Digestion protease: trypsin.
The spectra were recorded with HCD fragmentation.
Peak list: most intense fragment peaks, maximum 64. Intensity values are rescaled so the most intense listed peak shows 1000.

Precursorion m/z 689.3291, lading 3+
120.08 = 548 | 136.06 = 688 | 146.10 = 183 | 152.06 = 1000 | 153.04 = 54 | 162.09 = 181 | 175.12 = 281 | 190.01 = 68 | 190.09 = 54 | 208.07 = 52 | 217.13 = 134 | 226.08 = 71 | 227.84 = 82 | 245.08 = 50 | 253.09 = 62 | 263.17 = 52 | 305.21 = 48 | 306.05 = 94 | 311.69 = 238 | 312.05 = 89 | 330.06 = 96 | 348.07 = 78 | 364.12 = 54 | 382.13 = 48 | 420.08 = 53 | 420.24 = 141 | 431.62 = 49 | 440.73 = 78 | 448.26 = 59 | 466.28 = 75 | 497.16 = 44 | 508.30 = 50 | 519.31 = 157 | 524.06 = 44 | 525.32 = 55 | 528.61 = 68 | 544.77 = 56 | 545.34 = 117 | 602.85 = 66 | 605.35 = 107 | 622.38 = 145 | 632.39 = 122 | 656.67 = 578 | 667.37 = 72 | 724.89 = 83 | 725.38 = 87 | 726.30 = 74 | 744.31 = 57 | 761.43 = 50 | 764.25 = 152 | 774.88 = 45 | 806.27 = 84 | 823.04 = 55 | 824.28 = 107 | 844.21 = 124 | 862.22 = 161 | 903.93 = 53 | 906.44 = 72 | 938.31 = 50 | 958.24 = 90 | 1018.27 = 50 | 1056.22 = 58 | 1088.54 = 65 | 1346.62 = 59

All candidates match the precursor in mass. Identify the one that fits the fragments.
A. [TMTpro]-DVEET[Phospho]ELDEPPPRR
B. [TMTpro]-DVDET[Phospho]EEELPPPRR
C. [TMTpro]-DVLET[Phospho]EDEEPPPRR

Choose C, [TMTpro]-DVLET[Phospho]EDEEPPPRR.

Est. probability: 0.99
Peak assignments: y1+ 175.12 | y4+ 525.32 | y4++ 263.17 | y5+ 622.38 | y5++ 311.69 | y7++ 440.73 | b1+ 420.24 | b2+ 519.31 | b3+ 632.39 | b4+ 761.43 | y4-NH3+ 508.30 | y5-NH3+ 605.35 | y13-H3PO4++ 774.88 | b7-H3PO4+ 1088.54 | b9-H3PO4+ 1346.62 | precursor-H3PO4+++ 656.67 | internal PPPR 448.26 | tag ion 305.21